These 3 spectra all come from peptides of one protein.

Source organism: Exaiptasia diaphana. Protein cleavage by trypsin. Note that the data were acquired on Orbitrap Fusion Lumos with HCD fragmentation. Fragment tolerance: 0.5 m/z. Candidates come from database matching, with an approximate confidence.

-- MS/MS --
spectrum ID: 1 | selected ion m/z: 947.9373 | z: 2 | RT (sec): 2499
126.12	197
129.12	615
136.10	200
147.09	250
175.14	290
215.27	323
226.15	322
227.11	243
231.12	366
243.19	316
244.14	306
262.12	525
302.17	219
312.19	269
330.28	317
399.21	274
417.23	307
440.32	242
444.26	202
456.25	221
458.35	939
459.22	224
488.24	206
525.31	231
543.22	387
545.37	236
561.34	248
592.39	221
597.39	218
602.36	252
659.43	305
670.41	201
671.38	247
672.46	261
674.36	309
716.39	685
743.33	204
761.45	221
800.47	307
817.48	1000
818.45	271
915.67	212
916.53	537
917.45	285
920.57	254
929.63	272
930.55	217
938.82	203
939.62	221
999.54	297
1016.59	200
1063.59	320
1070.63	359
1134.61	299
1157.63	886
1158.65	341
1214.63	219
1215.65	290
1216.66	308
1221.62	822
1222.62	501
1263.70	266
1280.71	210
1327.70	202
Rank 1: DDVSSGISAM[+15.9949]VTGGGSPVDK
How sure: very high, 99%
Other candidates: n/a
Labelled peaks:
147.09,y1 +K
262.12,y2 +D
458.35,y4 +PV
545.37,y5 +S
602.36,y6 +G
659.43,y7 +G
716.39,y8 +G
817.48,y9 +T
916.53,y10 +V
1063.59,y11 +M[+15.9949]
1134.61,y12 +A
1221.62,y13 +S
231.12,b2 +DD
330.28,b3 +V
417.23,b4 +S
561.34,b6 +SG
674.36,b7 +I
761.45,b8 +S
129.12,y1-H2O
440.32,y4-H2O
800.47,y9-NH3
312.19,b3-H2O
399.21,b4-H2O
543.22,b6-H2O
743.33,b8-H2O
302.17,a3
938.82,parent-H2O(2+)
459.22,y4 M+1
818.45,y9 M+1
917.45,y10 M+1
1222.62,y13 M+1

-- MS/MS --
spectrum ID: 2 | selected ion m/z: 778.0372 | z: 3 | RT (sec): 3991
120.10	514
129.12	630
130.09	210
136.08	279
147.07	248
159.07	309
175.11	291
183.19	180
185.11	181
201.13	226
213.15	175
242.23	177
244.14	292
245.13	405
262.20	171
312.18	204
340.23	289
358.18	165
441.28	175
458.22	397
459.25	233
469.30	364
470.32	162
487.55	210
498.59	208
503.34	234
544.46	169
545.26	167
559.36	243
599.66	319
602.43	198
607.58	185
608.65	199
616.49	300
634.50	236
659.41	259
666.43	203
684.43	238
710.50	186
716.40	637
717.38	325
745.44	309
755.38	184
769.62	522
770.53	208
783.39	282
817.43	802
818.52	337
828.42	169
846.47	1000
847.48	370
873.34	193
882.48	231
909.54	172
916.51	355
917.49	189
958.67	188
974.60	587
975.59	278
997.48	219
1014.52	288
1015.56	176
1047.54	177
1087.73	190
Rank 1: PNLEDDVSSGISAMVTGGGSPVDK
How sure: very high, 99%
Other candidates: n/a
Labelled peaks:
147.07,y1 +K
262.20,y2 +D
458.22,y4 +PV
602.43,y6 +GS
659.41,y7 +G
716.40,y8 +G
817.43,y9 +T
916.51,y10 +V
1047.54,y11 +M
882.48,y19(2+)
684.43,b6
783.39,b7 +V
1014.52,b10 +SSG
129.12,y1-H2O
244.14,y2-H2O
245.13,y2-NH3
441.28,y4-NH3
997.48,b10-NH3
634.50,b13-H2O(2+)
828.42,b17-H2O(2+)
755.38,a7
717.38,y8 M+1
818.52,y9 M+1
917.49,y10 M+1
1015.56,b10 M+1

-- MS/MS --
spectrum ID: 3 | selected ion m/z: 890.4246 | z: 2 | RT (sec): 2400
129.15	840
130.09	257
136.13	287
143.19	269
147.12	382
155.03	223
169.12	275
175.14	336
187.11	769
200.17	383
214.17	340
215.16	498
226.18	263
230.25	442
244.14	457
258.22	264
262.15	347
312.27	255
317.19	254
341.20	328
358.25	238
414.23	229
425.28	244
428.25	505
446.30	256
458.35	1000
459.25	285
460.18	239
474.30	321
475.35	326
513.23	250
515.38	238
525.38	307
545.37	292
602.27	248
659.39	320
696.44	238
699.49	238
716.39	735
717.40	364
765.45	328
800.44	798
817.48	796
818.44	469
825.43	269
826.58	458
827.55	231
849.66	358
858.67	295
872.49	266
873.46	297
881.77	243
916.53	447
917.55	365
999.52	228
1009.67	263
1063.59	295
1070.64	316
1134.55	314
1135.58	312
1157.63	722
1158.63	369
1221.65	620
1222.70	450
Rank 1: DVSSGISAM[+15.9949]VTGGGSPVDK
How sure: very high, 99%
Other candidates: n/a
Labelled peaks:
147.12,y1 +K
262.15,y2 +D
458.35,y4 +PV
545.37,y5 +S
602.27,y6 +G
659.39,y7 +G
716.39,y8 +G
817.48,y9 +T
916.53,y10 +V
1063.59,y11 +M[+15.9949]
1134.55,y12 +A
1221.65,y13 +S
696.44,y15(2+) +GI
215.16,b2 +DV
446.30,b5 +SSG
129.15,y1-H2O
428.25,b5-H2O
187.11,a2
699.49,b8-H2O or y8-NH3
881.77,parent-H2O(2+)
459.25,y4 M+1
818.44,y9 M+1
1222.70,y13 M+1

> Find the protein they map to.
SCP domain-containing protein (A0A913XF26).

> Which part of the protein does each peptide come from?
PNLEDDVSSGISAMVTGGGSPVDK (4-27), DDVSSGISAMVTGGGSPVDK (8-27), DVSSGISAMVTGGGSPVDK (9-27).

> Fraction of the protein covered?
24 of 100 residues (24%).